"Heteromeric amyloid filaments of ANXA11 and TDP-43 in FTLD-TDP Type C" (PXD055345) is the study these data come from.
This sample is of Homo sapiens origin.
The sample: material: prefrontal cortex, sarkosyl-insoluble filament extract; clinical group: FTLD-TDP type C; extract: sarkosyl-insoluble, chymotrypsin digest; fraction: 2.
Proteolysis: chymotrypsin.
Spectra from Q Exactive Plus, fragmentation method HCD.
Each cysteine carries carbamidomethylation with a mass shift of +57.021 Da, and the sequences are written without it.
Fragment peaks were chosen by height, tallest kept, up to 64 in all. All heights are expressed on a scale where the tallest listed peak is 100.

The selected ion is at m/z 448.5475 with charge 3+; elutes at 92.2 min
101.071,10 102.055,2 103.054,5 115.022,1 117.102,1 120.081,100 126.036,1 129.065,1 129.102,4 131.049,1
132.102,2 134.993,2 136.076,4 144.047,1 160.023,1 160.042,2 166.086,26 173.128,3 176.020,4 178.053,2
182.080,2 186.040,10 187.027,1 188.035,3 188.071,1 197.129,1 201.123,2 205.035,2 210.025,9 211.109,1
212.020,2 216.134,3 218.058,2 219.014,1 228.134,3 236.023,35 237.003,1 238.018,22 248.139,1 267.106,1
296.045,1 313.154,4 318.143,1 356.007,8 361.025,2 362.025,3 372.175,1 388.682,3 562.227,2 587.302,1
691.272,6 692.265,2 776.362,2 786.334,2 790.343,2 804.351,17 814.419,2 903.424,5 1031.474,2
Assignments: 101.071 is Q immonium; 102.055 is E immonium; 120.081 is F immonium; 166.086 is y1; 216.134 is internal SK; 218.058 is b2; 228.134 is internal VQ; 313.154 is y2; 372.175 is internal EEI; 562.227 is b5; 691.272 is b6; 776.362 is a7; 786.334 is b7-18; 804.351 is b7; 903.424 is b8; 1031.474 is b9
Putative peptide: GCSKEEIVQFF
Chance of being right: 99%
Modifications: only the fixed ones
Formula: C60H90N14O19S
Precursor mass error: -1.5 ppm
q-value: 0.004
Observed mass: 1342.621 Da
Order not fixed by the main ion series: G1-C2, S3-E5